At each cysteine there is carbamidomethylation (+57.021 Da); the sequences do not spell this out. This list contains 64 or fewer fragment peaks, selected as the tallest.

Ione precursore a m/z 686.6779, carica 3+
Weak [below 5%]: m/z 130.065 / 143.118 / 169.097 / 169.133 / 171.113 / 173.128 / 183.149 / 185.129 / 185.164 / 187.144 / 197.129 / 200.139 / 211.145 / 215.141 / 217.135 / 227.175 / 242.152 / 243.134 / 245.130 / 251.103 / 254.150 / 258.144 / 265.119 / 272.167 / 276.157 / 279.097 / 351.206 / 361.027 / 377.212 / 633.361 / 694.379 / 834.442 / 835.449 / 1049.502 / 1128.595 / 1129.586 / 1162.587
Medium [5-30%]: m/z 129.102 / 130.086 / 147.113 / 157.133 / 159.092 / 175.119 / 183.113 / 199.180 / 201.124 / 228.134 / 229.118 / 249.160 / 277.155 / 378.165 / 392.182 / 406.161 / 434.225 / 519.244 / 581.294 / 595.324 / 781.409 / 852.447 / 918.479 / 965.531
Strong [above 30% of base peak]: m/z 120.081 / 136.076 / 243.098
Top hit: LDYLDLYLMHWPFGFK (near certain)
Modified residues: none; Molecular formula: C103H140N20O23S; Mass error: -0.1 ppm; Intensity explained: 49%; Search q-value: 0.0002
Peak identities: Y immonium = 136.076, F immonium = 120.081, y6 = 781.409, a2 = 201.124, y1-H2O = 129.102, y1 = 147.113, b2 = 229.118, y5 = 595.324, b3 = 392.182, y2-NH3 = 277.155, y1-NH3 = 130.086, W immonium = 159.092, internal-DY-CO = 251.103, y8 = 1049.502, y9 = 1162.587, internal-LM-CO = 217.135, internal-LM = 245.130, internal-DY = 279.097, y3 = 351.206

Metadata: Sample: Gallus gallus. Experimental condition: material: enrichment culture cell pellet from caecal digesta; treatment: 13C-labelled myo-inositol, 1 mM; dose: 1 mM; time: 8 hour incubation; medium: anaerobic minimal medium, 39 °C. The protease here was trypsin. Measured on Q Exactive HF (HCD).